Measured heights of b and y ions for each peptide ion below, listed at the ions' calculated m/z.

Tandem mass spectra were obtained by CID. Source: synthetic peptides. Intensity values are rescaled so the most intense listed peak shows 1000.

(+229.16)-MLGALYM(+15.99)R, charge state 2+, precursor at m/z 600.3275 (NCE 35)
175.119 = 100 = y1
322.154 = 60 = y2
361.211 = 740 = b1
420.226 = 10 = y7++
474.295 = 720 = b2
485.218 = 110 = y3
531.316 = 430 = b3
602.353 = 50 = b4
669.339 = 120 = y5
715.437 = 1000 = b5
726.360 = 580 = y6
839.444 = 650 = y7
878.501 = 800 = b6
1025.536 = 360 = b7

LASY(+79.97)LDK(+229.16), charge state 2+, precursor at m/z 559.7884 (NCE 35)
185.128 = 20 = b2
272.160 = 20 = b3
376.276 = 300 = y1
467.728 = 1000 = y5++
491.303 = 290 = y2
503.246 = 130 = y6++
515.190 = 270 = b4
604.387 = 220 = y3
628.274 = 50 = b5
743.301 = 80 = b6
847.416 = 50 = y4
934.448 = 80 = y5

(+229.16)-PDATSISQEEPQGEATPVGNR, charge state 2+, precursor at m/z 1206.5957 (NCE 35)
442.250 = 350 = b2
513.287 = 100 = b3
514.760 = 10 = y10++
542.305 = 180 = y5
614.335 = 120 = b4
643.352 = 70 = y6
701.367 = 210 = b5
714.389 = 190 = y7
814.451 = 210 = b6
843.432 = 30 = y8
900.453 = 150 = y9
901.483 = 150 = b7
1028.512 = 30 = y10
1029.541 = 150 = b8
1125.565 = 1000 = y11
1158.584 = 350 = b9
1254.607 = 250 = y12
1287.627 = 710 = b10
1383.650 = 130 = y13
1384.679 = 80 = b11
1511.708 = 70 = y14
1512.738 = 110 = b12
1569.759 = 20 = b13
1598.740 = 380 = y15
1698.802 = 130 = b14
1711.825 = 80 = y16
1769.839 = 70 = b15
1798.857 = 110 = y17
1870.887 = 110 = b16
1899.904 = 70 = y18
1970.941 = 280 = y19

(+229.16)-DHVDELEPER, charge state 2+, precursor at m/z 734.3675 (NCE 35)
345.197 = 340 = b1
401.214 = 570 = y3
413.201 = 40 = b5++
469.743 = 20 = b6++
482.256 = 170 = b2
530.257 = 50 = y4
534.264 = 20 = b7++
562.273 = 30 = y9++
581.324 = 140 = b3
582.790 = 30 = b8++
643.341 = 320 = y5
647.312 = 10 = b9++
696.351 = 1000 = b4
772.384 = 870 = y6
825.394 = 270 = b5
887.411 = 200 = y7
938.478 = 140 = b6
986.479 = 120 = y8
1067.521 = 710 = b7
1123.538 = 460 = y9
1293.616 = 150 = b9

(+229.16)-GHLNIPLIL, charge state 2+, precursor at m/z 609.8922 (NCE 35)
245.186 = 30 = y2
326.192 = 40 = b4++
382.734 = 130 = b5++
431.261 = 130 = b6++
455.323 = 320 = y4
487.803 = 790 = b7++
537.335 = 20 = b3
544.345 = 1000 = b8++
568.407 = 20 = y5
651.378 = 50 = b4
764.462 = 680 = b5
974.598 = 40 = b7

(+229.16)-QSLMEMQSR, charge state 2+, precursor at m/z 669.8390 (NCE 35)
261.129 = 20 = y4++
262.151 = 50 = y2
358.229 = 300 = b1
390.210 = 40 = y3
445.261 = 170 = b2
491.228 = 10 = y8++
521.250 = 690 = y4
558.345 = 270 = b3
650.293 = 120 = y5
689.385 = 300 = b4
781.333 = 210 = y6
818.428 = 1000 = b5
894.417 = 200 = y7
949.468 = 270 = b6
981.449 = 710 = y8
1077.527 = 290 = b7
1164.559 = 180 = b8

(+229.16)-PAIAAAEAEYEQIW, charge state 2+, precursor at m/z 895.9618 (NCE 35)
511.344 = 125 = b3
582.381 = 125 = b4
653.418 = 187 = b5
724.456 = 187 = b6
738.346 = 1000 = y5
853.498 = 437 = b7
867.388 = 375 = y6
924.535 = 187 = b8
938.425 = 125 = y7
1053.578 = 625 = b9
1067.468 = 62 = y8
1216.641 = 250 = b10
1345.684 = 125 = b11
1473.742 = 125 = b12

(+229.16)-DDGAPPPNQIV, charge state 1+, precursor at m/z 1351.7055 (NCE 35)
460.224 = 40 = b2
517.246 = 30 = b3
570.325 = 50 = y5
588.283 = 80 = b4
667.377 = 200 = y6
685.335 = 50 = b5
764.430 = 1000 = y7
782.388 = 20 = b6
835.467 = 10 = y8
892.489 = 20 = y9
993.484 = 50 = b8
1121.542 = 130 = b9
1234.627 = 230 = b10